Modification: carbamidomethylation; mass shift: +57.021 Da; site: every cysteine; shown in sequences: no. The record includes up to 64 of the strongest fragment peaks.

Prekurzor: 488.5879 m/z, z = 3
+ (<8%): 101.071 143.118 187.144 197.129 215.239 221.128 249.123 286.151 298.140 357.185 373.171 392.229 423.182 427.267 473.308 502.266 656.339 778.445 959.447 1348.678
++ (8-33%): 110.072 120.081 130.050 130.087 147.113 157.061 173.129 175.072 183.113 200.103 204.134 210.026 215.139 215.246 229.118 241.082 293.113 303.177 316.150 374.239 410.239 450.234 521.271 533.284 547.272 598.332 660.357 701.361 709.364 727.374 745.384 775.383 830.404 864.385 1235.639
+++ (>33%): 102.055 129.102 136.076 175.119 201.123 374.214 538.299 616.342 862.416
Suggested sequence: EVKAQYEEIAQR [0.99]
PTMs: none
Theoretical neutral mass: 1462.7416 Da
Precursor mass error: +0.2 ppm
Explained intensity: 56%
Cleavages seen: 6 of 11
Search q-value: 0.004
Observed mass: 1462.742 Da
Residues whose order the peaks leave open: E1-V2, K3-Y6, E8-I9
Peaks accounted for: 175.119: y1, 303.177: y2, 374.214: y3, 616.342: y5, 745.384: y6, 1235.639: y10, 229.118: b2, 286.151: y2-NH3, 357.185: y3-NH3, 598.332: y5-H2O, 727.374: y6-H2O, 410.239: b4-H2O, 538.299: b5-H2O, 701.361: b6-H2O, 830.404: b7-H2O, 959.447: b8-H2O, 102.055: a1, 201.123: a2, 200.103: int. AQ, 293.113: int. YE, 427.267: int. VKAQ, 101.071: Imm-Q, 136.076: Imm-Y

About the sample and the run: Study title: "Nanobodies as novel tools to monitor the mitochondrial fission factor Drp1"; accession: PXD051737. Species of origin: Homo sapiens. Experimental condition: strain: HEK293; material: cell lysate pull-down (bound fraction); extract: nanotrap immunoprecipitation. Cleavage enzyme: trypsin. Tandem mass spectra were obtained on Q Exactive HF. Multiply charged fragments may be listed at their singly charged m/z, since the data were charge-deconvoluted.